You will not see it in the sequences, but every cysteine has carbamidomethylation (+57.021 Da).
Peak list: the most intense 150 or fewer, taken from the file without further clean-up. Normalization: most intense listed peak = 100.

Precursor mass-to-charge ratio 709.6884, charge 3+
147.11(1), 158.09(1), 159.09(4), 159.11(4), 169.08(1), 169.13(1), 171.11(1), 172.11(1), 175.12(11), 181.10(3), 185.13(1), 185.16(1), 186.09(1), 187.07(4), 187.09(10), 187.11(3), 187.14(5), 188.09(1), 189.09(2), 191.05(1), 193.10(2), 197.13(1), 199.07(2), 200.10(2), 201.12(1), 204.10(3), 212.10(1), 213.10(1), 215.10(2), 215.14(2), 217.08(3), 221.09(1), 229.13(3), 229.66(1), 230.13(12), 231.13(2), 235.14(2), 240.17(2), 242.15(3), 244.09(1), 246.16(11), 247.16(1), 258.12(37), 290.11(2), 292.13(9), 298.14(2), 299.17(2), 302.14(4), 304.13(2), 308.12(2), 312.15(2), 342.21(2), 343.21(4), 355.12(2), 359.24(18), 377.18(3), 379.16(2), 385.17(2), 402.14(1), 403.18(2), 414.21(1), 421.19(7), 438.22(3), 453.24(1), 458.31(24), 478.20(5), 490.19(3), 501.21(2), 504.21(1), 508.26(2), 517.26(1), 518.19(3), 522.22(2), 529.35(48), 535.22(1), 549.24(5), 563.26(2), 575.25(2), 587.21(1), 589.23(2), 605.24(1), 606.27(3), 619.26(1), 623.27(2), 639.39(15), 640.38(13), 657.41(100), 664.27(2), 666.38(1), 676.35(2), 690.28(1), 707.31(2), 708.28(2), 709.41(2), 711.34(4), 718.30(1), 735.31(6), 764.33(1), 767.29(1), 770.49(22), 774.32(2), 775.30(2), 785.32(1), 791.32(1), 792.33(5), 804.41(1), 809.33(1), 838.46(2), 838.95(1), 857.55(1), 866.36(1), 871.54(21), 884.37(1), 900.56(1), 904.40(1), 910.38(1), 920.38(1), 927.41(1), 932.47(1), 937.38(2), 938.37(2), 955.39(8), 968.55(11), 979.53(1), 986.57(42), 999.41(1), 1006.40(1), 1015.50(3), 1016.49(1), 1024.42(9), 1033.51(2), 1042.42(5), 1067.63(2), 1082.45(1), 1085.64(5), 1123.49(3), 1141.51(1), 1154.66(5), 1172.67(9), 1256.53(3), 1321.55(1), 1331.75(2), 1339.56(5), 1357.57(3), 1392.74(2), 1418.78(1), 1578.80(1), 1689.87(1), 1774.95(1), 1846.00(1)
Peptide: AWYQGEGYSVDTIQAVLAR
Certainty: high
PTMs: none
Precursor error: +0.0 ppm
Intensity explained: 78%
From protein: Glycine--tRNA ligase beta subunit (glyS, A0A7H8UBP0)
Location: 534-552
Organism: Enterobacter cloacae
Order taken from the database: A1-W2
Identified fragments:
  657.41 y6+
  529.35 y5+
  986.57 y9+
  258.12 b2+
  458.31 y4+
  770.49 y7+
  871.54 y8+
  359.24 y3+
  640.38 y6-NH3+
  230.13 a2+
  175.12 y1+
  246.16 y2+
  968.55 y9-H2O+
  292.13 int YQ
  1172.67 y11+
  1024.42 b9-H2O+
  955.39 b8+
  421.19 b3+
  735.31 b6+
  1085.64 y10+
  187.14 int TI-CO
  792.33 b7+
  1339.56 b12-H2O+
  1042.42 b9+
  549.24 b4+
  1154.66 y11-H2O+
  159.09 imm W
  159.11 int SV-CO
  302.14 int SVD
  187.07 int GE
  1123.49 b10-H2O+
  1357.57 b12+
  606.27 b5+
  187.11 int SV
  242.15 int IQ
  1256.53 b11+
  217.08 int DT
  229.13 y2-NH3+
  937.38 b8-H2O+
  342.21 y3-NH3+
  299.17 int QAV
  290.11 int GYS-H2O
  193.10 int GY-CO
  403.18 int SVDT
  199.07 int DT-H2O
  938.37 b8-NH3+
  215.14 int TI
  200.10 int QA
  775.30 b7-NH3+
  1392.74 y13+
  308.12 int GYS
  1067.63 y10-H2O+
  774.32 b7-H2O+
  231.13 a2+ isotope
  215.10 int VD
  189.09 int DT-CO
  197.13 int TI-H2O
  1578.80 y15+
  244.09 int GEG
  185.13 int LA
  158.09 y1-NH3+
  171.11 int AV
  172.11 int QA-CO
  247.16 y2+ isotope
  229.66 y4++
  221.09 int GY
  1141.51 b10+
  186.09 int QG

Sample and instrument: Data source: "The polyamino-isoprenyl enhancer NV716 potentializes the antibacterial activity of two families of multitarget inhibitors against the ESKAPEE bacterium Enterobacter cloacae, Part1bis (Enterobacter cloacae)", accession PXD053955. The sample under study is from Enterobacter cloacae. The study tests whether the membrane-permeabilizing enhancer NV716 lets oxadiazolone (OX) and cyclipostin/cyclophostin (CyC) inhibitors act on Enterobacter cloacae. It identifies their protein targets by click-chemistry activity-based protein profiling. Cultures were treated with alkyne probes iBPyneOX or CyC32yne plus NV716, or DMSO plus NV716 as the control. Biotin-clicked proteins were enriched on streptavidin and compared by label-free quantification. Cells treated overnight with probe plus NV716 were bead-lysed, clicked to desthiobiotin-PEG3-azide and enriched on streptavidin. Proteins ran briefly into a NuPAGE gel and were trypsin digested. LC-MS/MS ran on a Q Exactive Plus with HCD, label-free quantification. Sample details: strain: ATCC 23355; material: cell lysate; extract: streptavidin enrichment of click-labelled proteins. Enzyme used for proteolysis: trypsin. MS used: Q Exactive Plus. These are deconvoluted peaks, so an ion of higher charge, the precursor included, can appear at its 1+ m/z.